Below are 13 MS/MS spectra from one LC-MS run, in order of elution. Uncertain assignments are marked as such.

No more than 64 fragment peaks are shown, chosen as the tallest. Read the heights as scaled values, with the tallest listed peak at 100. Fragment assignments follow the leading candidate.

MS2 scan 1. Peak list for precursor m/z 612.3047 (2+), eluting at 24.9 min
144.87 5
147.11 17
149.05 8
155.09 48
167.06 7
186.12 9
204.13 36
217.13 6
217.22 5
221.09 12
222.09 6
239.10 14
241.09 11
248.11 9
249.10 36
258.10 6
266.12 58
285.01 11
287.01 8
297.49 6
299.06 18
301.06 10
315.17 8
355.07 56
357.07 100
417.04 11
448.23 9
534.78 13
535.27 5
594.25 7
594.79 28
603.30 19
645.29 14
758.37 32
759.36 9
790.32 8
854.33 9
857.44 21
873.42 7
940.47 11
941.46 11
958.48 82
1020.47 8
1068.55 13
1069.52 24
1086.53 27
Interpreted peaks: 147.11 is y1; 186.12 is y2-H2O; 204.13 is y2; 248.11 is b2-H2O; 249.10 is b2-NH3; 266.12 is b2; 315.17 is y3-H2O; 448.23 is b4-H2O; 534.78 is y10-H2O(2+); 535.27 is y10-NH3(2+); 603.30 is precursor-H2O(2+); 645.29 is y6; 758.37 is y7; 857.44 is y8; 873.42 is b8-H2O; 940.47 is y9-H2O; 941.46 is y9-NH3; 958.48 is y9; 1020.47 is b9; 1068.55 is y10-H2O; 1069.52 is y10-NH3; 1086.53 is y10
ID: HQTVLD[Dehydrated]NTEGK (0.40); or HQTVLDNT[Dehydrated]EGK (0.35); or HQTVLDNTE[Dehydrated]GK (0.15)
These differ only in where the modification sits.

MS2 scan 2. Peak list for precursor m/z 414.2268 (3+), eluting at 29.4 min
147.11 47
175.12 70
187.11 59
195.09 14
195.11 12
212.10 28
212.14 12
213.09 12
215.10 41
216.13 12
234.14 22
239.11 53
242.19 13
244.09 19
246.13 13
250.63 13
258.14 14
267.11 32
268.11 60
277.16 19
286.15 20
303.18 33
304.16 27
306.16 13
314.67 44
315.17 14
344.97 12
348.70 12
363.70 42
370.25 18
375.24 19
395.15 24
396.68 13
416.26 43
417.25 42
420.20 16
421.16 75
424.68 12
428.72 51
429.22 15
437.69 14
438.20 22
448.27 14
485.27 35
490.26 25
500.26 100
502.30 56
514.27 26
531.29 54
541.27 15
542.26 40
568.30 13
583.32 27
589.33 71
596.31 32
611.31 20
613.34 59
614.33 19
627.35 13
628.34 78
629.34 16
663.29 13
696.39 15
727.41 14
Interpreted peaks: 175.12 is y1; 242.19 is b2; 286.15 is y2-H2O; 304.16 is y2; 306.16 is y5-NH3(2+); 314.67 is y5(2+); 370.25 is b3; 417.25 is y3; 485.27 is b4; 514.27 is y4-NH3; 531.29 is y4; 596.31 is b5-NH3; 611.31 is y5-NH3; 613.34 is b5; 628.34 is y5
ID: KLQDQPNIQ[Deamidated]R (0.50); or KLQDQPN[Deamidated]IQR (0.45)
These differ only in where the modification sits.

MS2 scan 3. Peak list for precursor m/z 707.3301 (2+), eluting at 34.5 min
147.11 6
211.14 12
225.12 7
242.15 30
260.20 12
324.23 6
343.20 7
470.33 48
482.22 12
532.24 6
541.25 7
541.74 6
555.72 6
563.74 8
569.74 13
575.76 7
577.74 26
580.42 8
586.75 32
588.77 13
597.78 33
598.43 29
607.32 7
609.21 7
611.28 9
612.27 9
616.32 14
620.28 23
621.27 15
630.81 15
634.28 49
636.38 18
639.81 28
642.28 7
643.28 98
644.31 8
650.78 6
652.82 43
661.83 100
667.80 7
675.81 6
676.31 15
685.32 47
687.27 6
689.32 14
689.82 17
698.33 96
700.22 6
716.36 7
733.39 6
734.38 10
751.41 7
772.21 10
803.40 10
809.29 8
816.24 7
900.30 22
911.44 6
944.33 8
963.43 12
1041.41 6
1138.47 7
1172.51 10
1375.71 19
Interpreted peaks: 147.11 is y1; 225.12 is b2-NH3; 242.15 is b2; 260.20 is y2; 324.23 is PLL internal; 343.20 is b3; 470.33 is y4; 577.74 is b9(2+); 598.43 is y5; 634.28 is b10(2+); 642.28 is y10-NH3(2+); 650.78 is y10(2+); 698.33 is precursor-H2O(2+); 733.39 is y6-H2O; 734.38 is y6-NH3; 751.41 is y6; 816.24 is b6; 911.44 is y7; 944.33 is b7; 1172.51 is y9
ID: LQTC[Carbamidomethyl]C[Carbamidomethyl]DKPLLK with a calcium ion in place of two protons (+37.947 Da); the site is not settled (0.90)

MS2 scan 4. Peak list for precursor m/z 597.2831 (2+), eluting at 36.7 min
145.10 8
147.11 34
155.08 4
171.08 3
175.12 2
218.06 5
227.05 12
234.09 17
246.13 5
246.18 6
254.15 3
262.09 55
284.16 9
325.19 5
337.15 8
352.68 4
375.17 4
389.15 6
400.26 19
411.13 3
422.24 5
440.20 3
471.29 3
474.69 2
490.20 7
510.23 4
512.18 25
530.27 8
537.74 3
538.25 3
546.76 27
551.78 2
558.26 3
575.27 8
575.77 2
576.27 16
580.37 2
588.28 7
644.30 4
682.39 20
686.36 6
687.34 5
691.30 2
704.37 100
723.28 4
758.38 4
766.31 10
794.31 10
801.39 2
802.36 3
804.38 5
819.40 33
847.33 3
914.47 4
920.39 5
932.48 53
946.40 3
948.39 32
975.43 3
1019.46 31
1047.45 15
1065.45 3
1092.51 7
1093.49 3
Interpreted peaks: 147.11 is y1; 155.08 is PG internal; 234.09 is a2; 246.18 is y2; 254.15 is PGV internal; 262.09 is b2; 325.19 is APGV internal; 375.17 is b3; 400.26 is y4; 411.13 is C[Carbamidomethyl]LD[Cation:Na] internal; 471.29 is y5; 512.18 is b4; 538.25 is y10-NH3(2+); 546.76 is y10(2+); 588.28 is precursor-H2O(2+); 682.39 is y7; 723.28 is b6; 766.31 is a7; 794.31 is b7; 801.39 is y8-H2O; 802.36 is y8-NH3; 819.40 is y8; 914.47 is y9-H2O; 920.39 is a9; 932.48 is y9; 948.39 is b9; 1019.46 is a10; 1047.45 is b10; 1092.51 is y10
ID: TC[Carbamidomethyl]LDPNAPGVK, carrying a sodium ion in place of a proton (+21.982 Da) at an undetermined site (0.90)

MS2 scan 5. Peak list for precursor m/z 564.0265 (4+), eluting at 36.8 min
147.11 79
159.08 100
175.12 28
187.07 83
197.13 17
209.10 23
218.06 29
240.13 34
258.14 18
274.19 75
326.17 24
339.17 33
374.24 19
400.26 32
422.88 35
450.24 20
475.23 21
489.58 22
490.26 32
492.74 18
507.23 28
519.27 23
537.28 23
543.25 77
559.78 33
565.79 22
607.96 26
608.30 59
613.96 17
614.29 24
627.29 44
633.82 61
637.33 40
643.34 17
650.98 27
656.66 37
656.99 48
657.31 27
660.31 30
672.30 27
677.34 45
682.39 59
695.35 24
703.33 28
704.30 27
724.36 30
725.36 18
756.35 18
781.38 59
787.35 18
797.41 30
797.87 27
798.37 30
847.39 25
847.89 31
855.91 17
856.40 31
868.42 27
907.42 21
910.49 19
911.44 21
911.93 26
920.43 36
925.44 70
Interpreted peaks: 147.11 is y1; 159.08 is a2; 187.07 is b2; 258.14 is a3; 374.24 is y3; 422.88 is y10(3+); 489.58 is y12(3+); 492.74 is y16(4+); 559.78 is precursor-NH3(4+); 613.96 is y15(3+); 614.29 is y15(3+) isotope; 627.29 is b16(3+); 633.82 is y10(2+); 643.34 is y6; 656.66 is y16(3+); 656.99 is y16(3+) isotope; 660.31 is b17(3+); 725.36 is y12-NH3(2+); 787.35 is b7; 847.39 is y14-NH3(2+); 847.89 is y14-NH3(2+) isotope; 855.91 is y14(2+); 911.93 is y15-NH3(2+); 920.43 is y15(2+)
ID: DAVKEEDSLHW[Oxidation]QRPGDVQK (0.45); or DAVKEEDSLHWQRP[Oxidation]GDVQK (0.20); or DAVKEEDSLH[Oxidation]WQRPGDVQK (0.05); or something else (0.30)
These differ only in where the modification sits.

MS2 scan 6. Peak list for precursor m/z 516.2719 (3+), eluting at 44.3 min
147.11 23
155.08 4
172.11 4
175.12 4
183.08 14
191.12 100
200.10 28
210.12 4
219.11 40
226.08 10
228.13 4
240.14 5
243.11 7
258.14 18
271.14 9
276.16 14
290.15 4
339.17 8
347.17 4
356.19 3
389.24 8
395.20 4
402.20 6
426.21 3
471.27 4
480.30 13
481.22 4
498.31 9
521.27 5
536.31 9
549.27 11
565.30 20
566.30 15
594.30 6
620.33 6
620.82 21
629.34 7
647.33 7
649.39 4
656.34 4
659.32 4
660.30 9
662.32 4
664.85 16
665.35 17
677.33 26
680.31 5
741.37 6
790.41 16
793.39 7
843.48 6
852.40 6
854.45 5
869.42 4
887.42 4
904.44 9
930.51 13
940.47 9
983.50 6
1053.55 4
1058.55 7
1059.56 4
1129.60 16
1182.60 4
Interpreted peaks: 147.11 is y1; 172.11 is AQ-CO internal; 191.12 is a2; 200.10 is AQ internal; 219.11 is b2; 258.14 is y2-H2O; 271.14 is AQA internal; 276.16 is y2; 290.15 is b3; 389.24 is y3; 395.20 is SH[Carbamidomethyl]I internal; 481.22 is AQSH[Carbamidomethyl] internal; 521.27 is y8-NH3(2+); 536.31 is y4; 565.30 is y9(2+); 620.33 is y10-H2O(2+); 620.82 is y10-NH3(2+); 629.34 is y10(2+); 649.39 is y5; 656.34 is y11-NH3(2+); 664.85 is y11(2+); 665.35 is y11(2+) isotope; 843.48 is y6; 930.51 is y7; 1129.60 is y9
ID: AFAQAQSH[Carbamidomethyl]IFIEK (0.90)
Formula: C71H107N19O20
Bonds covered: 10 of 12
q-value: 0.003
Order not fixed by the main ion series: A1-F2, A5-Q6

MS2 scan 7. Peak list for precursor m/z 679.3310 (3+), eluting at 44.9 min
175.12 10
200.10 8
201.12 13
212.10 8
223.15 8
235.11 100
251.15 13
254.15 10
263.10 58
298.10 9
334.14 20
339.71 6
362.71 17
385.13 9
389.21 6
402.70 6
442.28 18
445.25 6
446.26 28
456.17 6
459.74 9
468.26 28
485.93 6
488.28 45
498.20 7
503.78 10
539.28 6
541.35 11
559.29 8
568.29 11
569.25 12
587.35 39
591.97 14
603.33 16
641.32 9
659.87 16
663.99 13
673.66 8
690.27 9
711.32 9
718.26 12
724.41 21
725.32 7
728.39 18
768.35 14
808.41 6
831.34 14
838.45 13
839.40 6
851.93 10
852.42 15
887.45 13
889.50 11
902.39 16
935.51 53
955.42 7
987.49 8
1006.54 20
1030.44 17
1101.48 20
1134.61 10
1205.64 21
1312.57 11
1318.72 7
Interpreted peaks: 175.12 is y1; 200.10 is AQ internal; 212.10 is PN internal; 223.15 is HL-CO internal; 235.11 is a2; 251.15 is HL internal; 263.10 is b2; 298.10 is C[Carbamidomethyl]H internal; 334.14 is b3; 362.71 is y6(2+); 385.13 is SC[Carbamidomethyl]H internal; 389.21 is y3; 456.17 is ASC[Carbamidomethyl]H internal; 459.74 is y8-NH3(2+); 468.26 is y8(2+); 488.28 is y4; 503.78 is y9(2+); 559.29 is y10-NH3(2+); 568.29 is y15(3+); 587.35 is y5; 591.97 is y16(3+); 603.33 is y11(2+); 659.87 is y12(2+); 673.66 is precursor-NH3(3+); 690.27 is a6; 718.26 is b6; 724.41 is y6; 725.32 is b13(2+); 728.39 is y13(2+); 808.41 is y14(2+); 831.34 is b7; 838.45 is y7; 851.93 is y15(2+); 852.42 is y15(2+) isotope; 887.45 is y16(2+); 902.39 is b8; 935.51 is y8; 1006.54 is y9; 1030.44 is b9; 1101.48 is b10; 1134.61 is y10; 1205.64 is y11; 1312.57 is b12; 1318.72 is y12
ID: DFASC[Carbamidomethyl]HLAQAPNHVVVS[Formyl]R (0.85); or something else (0.15)
Formula: C87H134N28O27S
Bonds covered: 15 of 17
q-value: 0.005
Order not fixed by the main ion series: D1-F2, V16-S17

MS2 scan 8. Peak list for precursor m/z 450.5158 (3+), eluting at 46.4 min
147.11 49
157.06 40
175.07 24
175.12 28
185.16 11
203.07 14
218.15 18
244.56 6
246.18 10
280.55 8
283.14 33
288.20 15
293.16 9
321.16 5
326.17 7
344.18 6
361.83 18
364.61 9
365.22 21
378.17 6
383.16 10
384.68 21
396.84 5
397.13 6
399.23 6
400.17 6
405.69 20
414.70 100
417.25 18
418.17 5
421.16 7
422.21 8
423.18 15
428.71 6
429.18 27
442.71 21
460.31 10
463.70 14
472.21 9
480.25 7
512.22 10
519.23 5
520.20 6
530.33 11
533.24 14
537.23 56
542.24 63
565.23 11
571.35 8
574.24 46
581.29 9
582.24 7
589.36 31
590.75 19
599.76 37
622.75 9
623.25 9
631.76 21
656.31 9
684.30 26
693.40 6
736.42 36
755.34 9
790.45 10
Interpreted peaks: 175.07 is a2; 175.12 is y1; 203.07 is b2; 288.20 is y2; 383.16 is y9(3+); 399.23 is y3-H2O; 417.25 is y3; 429.18 is precursor-CH4SO(3+); 463.70 is y7-NH3(2+); 472.21 is y7(2+); 530.33 is y4; 542.24 is y9-CH4SO(2+); 565.23 is y9-H2O(2+); 574.24 is y9(2+); 599.76 is y10-CH4SO(2+); 622.75 is y10-H2O(2+); 623.25 is y10-H2O(2+) isotope; 631.76 is y10(2+); 693.40 is y5; 790.45 is y6
ID: SDGM[Oxidation]DPYIELR with a calcium ion in place of two protons (+37.947 Da); the site is not settled (0.90)

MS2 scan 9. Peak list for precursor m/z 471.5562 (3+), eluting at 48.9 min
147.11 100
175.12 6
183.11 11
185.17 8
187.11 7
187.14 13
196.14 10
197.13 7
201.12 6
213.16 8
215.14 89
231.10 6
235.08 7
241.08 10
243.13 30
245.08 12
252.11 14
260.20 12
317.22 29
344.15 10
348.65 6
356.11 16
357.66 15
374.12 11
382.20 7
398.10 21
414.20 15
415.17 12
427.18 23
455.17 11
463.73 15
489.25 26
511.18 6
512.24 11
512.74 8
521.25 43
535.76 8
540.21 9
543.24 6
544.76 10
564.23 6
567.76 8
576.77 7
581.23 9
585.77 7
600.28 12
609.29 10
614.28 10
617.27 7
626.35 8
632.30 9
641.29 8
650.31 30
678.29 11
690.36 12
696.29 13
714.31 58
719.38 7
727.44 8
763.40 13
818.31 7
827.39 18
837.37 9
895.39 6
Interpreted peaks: 147.11 is y1; 185.17 is VL-CO internal; 213.16 is VL internal; 215.14 is a2; 243.13 is b2; 245.08 is ED internal; 260.20 is y2; 317.22 is y3; 344.15 is EDV internal; 348.65 is y6-H2O(2+); 356.11 is EED-H2O internal; 357.66 is y6(2+); 374.12 is EED internal; 382.20 is y7-CH4SO(2+); 398.10 is PE[Cation:Al]M[Oxidation] internal; 414.20 is y7(2+); 463.73 is y8(2+); 489.25 is y9-CH4SO(2+); 511.18 is LPE[Cation:Al]M[Oxidation] internal; 512.24 is y9-H2O(2+); 512.74 is y9-NH3(2+); 521.25 is y9(2+); 576.77 is y10-H2O(2+); 585.77 is y10(2+); 650.31 is y6-CH4SO; 696.29 is y6-H2O; 714.31 is y6; 763.40 is y7-CH4SO; 827.39 is y7
ID: LEEDVLPEM[Oxidation]GIK, carrying an aluminium ion in place of three protons (+23.958 Da) at an undetermined site (0.85); or something else (0.15)

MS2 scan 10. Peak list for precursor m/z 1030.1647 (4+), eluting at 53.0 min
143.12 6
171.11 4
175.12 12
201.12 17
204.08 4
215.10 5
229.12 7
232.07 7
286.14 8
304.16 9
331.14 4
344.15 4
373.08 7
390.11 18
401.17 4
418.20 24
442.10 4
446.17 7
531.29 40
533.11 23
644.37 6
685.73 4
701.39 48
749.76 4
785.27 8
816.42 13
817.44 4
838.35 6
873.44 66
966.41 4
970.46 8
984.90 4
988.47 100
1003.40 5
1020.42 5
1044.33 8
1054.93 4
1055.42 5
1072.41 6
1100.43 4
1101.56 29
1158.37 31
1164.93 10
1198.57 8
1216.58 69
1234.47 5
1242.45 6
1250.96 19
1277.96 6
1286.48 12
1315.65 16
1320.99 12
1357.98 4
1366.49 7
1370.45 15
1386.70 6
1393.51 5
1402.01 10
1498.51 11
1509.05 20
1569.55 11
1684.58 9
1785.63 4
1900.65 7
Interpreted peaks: 143.12 is AV-CO internal; 171.11 is AV internal; 175.12 is y1; 201.12 is DI-CO internal; 204.08 is AC[Carbamidomethyl]-CO internal; 215.10 is VD internal; 229.12 is DI internal; 232.07 is AC[Carbamidomethyl] internal; 286.14 is AVD internal; 304.16 is y2; 331.14 is C[Carbamidomethyl]AV internal; 344.15 is DID internal; 373.08 is b3-NH3; 390.11 is b3; 418.20 is y3; 446.17 is C[Carbamidomethyl]AVD internal; 531.29 is y4; 533.11 is b4-NH3; 644.37 is y5; 685.73 is b11(2+); 701.39 is y6; 749.76 is b12(2+); 785.27 is b13(2+); 816.42 is y7; 873.44 is y8; 970.46 is y9-H2O; 988.47 is y9; 1044.33 is b8; 1101.56 is y10; 1158.37 is b9; 1164.93 is b20(2+); 1198.57 is y11-H2O; 1216.58 is y11; 1242.45 is b22-NH3(2+); 1250.96 is b22(2+); 1277.96 is b23-NH3(2+); 1286.48 is b23(2+); 1315.65 is y12; 1357.98 is b24-NH3(2+); 1366.49 is b24(2+); 1370.45 is b11; 1386.70 is y13; 1393.51 is b25-NH3(2+); 1402.01 is b25(2+); 1498.51 is b12; 1509.05 is b27(2+); 1569.55 is b13; 1684.58 is b14; 1785.63 is b15; 1900.65 is b16
ID: C[Carbamidomethyl]DNC[Carbamidomethyl]PYN[Ammonia-loss]HNPDQADTDKNGEGDAC[Carbamidomethyl]AVDIDGDGILNER (0.45); or C[Carbamidomethyl]DN[Ammonia-loss]C[Carbamidomethyl]PYNHNPDQADTDKNGEGDAC[Carbamidomethyl]AVDIDGDGILNER (0.15); or C[Carbamidomethyl]DNC[Carbamidomethyl]PYNHN[Ammonia-loss]PDQADTDKNGEGDAC[Carbamidomethyl]AVDIDGDGILNER (0.10); or something else (0.30)
These differ only in where the modification sits.

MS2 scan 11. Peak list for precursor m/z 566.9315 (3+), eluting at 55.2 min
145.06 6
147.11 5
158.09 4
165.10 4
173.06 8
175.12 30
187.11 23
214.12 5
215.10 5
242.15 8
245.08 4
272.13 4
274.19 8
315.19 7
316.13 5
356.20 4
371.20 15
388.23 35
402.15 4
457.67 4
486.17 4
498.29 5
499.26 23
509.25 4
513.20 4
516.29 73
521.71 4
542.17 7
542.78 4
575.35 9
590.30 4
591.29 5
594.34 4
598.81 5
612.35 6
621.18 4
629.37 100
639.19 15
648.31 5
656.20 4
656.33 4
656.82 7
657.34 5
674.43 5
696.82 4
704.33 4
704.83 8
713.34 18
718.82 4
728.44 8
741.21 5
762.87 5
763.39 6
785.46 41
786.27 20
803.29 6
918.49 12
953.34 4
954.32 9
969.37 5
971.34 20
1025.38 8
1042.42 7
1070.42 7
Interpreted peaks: 145.06 is a2; 158.09 is y1-NH3; 173.06 is b2; 175.12 is y1; 187.11 is DV-CO internal; 214.12 is VN internal; 215.10 is DV internal; 242.15 is LQ internal; 272.13 is b3; 274.19 is y2; 315.19 is y5(2+); 356.20 is LQN internal; 371.20 is y3-NH3; 388.23 is y3; 499.26 is y4-NH3; 516.29 is y4; 612.35 is y5-NH3; 621.18 is b6-H2O; 629.37 is y5; 639.19 is b6; 648.31 is y11-H2O(2+); 728.44 is y6; 785.46 is y7; 786.27 is b7; 953.34 is b9-H2O; 954.32 is b9-NH3; 971.34 is b9; 1042.42 is a10; 1070.42 is b10
ID: GDVNDNFQGVLQNVR with an aluminium ion in place of three protons (+23.958 Da); the site is not settled (0.90)

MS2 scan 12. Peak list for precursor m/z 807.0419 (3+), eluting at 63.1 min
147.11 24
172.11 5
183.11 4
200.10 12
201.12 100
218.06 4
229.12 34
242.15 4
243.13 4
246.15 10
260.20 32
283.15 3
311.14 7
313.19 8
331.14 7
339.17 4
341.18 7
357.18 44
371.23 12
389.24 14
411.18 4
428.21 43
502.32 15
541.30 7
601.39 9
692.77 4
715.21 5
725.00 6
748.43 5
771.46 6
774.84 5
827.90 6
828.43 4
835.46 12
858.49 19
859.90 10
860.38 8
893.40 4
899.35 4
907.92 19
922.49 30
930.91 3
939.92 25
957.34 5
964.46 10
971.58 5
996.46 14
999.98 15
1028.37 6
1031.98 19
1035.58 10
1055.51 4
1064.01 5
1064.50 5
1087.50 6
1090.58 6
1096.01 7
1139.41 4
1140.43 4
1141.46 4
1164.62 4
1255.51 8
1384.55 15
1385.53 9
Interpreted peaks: 147.11 is y1; 172.11 is QA-CO internal; 200.10 is QA internal; 201.12 is a2; 218.06 is C[Carbamidomethyl]G internal; 229.12 is b2; 242.15 is LQ internal; 243.13 is EL internal; 260.20 is y2; 313.19 is LQA internal; 331.14 is IC[Carbamidomethyl]G internal; 339.17 is b3-H2O; 357.18 is b3; 371.23 is y3-H2O; 389.24 is y3; 411.18 is b4-NH3; 428.21 is b4; 502.32 is y4; 541.30 is b5; 601.39 is y5; 748.43 is y6; 771.46 is y7-CH4SO; 774.84 is y13(2+); 827.90 is y15-CH4SO(2+); 835.46 is y7; 858.49 is y8-CH4SO; 859.90 is y15(2+); 907.92 is y16-CH4SO(2+); 922.49 is y8; 930.91 is y16-H2O(2+); 939.92 is y16(2+); 964.46 is y17-CH4SO(2+); 996.46 is y17(2+); 999.98 is y18-CH4SO(2+); 1031.98 is y18(2+); 1035.58 is y9; 1087.50 is y19-NH3(2+); 1096.01 is y19(2+); 1164.62 is y10; 1255.51 is b11; 1384.55 is b12
ID: DLQAIC[Carbamidomethyl]GLSC[Carbamidomethyl]DELSSM[Oxidation]VLELK + a sodium ion in place of a proton (+21.982 Da) (site open) (0.90)

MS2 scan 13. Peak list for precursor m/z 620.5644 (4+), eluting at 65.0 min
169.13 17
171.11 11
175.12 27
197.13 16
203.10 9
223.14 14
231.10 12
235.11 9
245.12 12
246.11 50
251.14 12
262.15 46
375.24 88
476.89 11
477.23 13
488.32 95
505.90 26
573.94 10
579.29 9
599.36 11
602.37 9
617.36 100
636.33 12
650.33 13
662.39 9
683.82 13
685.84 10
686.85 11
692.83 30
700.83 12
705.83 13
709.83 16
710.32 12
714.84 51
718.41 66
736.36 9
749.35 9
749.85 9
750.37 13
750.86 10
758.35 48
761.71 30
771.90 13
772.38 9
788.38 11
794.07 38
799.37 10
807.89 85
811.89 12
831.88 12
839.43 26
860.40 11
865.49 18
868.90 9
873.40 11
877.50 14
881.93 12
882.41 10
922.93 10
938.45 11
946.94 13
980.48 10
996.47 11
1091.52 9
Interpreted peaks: 169.13 is a2; 175.12 is y1; 197.13 is b2; 203.10 is TE-CO internal; 231.10 is TE internal; 245.12 is y2-NH3; 262.15 is y2; 375.24 is y3; 488.32 is y4; 617.36 is y5; 705.83 is y12-H2O(2+); 714.84 is y12(2+); 718.41 is y6; 839.43 is b8; 865.49 is y7
ID: VPTANLENVLPLAEDFTEILSR plus a calcium ion in place of two protons (+37.947 Da), site not determined (0.90)

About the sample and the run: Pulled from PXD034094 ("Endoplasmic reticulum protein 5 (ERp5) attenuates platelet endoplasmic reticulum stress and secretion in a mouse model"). The sample material stems from Mus musculus. Washed mouse platelets stimulated with thrombin (0.5 U/ml, 5 min); releasate and pellet lysed in SDC, reduced, alkylated, trypsin-digested, StageTip cleanup; nanoLC C18 50 cm, 70 min gradient, Orbitrap DDA top-20 HCD. Digestion protease: trypsin. Fragmentation by HCD; spectra measured on Q Exactive HF.